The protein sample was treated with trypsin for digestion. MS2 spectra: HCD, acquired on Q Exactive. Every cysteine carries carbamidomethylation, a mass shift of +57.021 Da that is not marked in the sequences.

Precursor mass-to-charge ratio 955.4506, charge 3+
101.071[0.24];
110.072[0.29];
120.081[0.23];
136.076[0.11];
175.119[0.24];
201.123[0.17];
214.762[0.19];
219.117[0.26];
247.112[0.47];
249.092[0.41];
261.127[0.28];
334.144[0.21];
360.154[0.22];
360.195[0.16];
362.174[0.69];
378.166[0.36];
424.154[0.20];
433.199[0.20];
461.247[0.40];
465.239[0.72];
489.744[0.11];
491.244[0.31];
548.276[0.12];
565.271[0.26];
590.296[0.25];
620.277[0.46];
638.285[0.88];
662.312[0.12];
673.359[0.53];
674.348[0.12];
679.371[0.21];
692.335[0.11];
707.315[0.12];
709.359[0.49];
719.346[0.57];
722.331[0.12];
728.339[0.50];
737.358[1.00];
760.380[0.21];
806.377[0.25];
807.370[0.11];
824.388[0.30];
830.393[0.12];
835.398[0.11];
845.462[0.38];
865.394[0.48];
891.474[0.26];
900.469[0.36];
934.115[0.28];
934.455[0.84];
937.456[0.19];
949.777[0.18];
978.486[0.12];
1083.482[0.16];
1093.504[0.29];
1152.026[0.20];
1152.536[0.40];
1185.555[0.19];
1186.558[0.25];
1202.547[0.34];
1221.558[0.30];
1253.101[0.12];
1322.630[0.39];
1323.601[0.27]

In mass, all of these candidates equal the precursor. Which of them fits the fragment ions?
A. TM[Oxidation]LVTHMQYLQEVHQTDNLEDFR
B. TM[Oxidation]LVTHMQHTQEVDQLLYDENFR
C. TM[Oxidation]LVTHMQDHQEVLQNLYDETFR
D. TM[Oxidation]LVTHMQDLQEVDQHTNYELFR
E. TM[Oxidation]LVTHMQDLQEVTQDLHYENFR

Answer: E
Matched ions (b and y): 9 for A, 9 for B, 10 for C, 11 for D and 19 for E.

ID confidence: 0.99
Annotation: 175.119: y1+; 565.271: y4+; 728.339: y5+; 865.394: y6+; 433.199: y6++; 978.486: y7+; 489.744: y7++; 1093.504: y8+; 1221.558: y9+; 1322.630: y10+; 1083.482: y17++; 1152.026: y18++; 1202.547: y19++; 249.092: b2+; 362.174: b3+; 461.247: b4+; 830.393: b7+; 1186.558: b10+; 722.331: b12++; 934.115: precursor-CH4SO+++; 949.777: precursor-NH3+++; 360.195: M[Oxidation]LV internal; 101.071: imm. Q; 110.072: imm. H; 120.081: imm. F; 136.076: imm. Y; 934.455: precursor-CH4SO+++ isotope; 1152.536: y18++ isotope